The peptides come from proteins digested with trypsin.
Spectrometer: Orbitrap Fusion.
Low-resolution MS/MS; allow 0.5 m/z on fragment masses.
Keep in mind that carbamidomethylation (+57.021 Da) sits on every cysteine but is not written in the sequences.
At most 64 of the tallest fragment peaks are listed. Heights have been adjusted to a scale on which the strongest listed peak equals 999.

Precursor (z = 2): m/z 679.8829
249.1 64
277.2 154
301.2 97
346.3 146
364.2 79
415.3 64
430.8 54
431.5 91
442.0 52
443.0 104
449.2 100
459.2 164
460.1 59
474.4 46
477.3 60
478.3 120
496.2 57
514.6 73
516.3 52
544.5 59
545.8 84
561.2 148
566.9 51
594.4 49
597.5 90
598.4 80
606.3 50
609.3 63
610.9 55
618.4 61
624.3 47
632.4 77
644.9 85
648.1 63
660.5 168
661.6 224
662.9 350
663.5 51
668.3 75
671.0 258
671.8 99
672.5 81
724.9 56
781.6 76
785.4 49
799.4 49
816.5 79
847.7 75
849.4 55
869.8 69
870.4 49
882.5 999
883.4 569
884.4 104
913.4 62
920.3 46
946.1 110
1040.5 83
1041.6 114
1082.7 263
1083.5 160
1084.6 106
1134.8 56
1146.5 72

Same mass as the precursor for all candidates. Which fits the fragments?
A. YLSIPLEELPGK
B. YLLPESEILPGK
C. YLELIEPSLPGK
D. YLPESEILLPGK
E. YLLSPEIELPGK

YLSIPLEELPGK, listed as A.

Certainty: 0.99
Peaks accounted for: 301.2 is y(3) +PGK, 672.5 is y(6) +EEL, 785.4 is y(7) +L, 882.5 is y(8) +P, 442.0 is y(8)^2+, 1082.7 is y(10) +SI, 277.2 is b(2) +YL, 364.2 is b(3) +S, 477.3 is b(4) +I, 816.5 is b(7) +PLE, 346.3 is b(3)-H2O, 459.2 is b(4)-H2O, 1040.5 is b(9)-H2O, 249.1 is a(2), 449.2 is a(4), 671.0 is precursor-H2O^2+, 460.1 is b(4)-H2O 13C, 883.4 is y(8) 13C, 1083.5 is y(10) 13C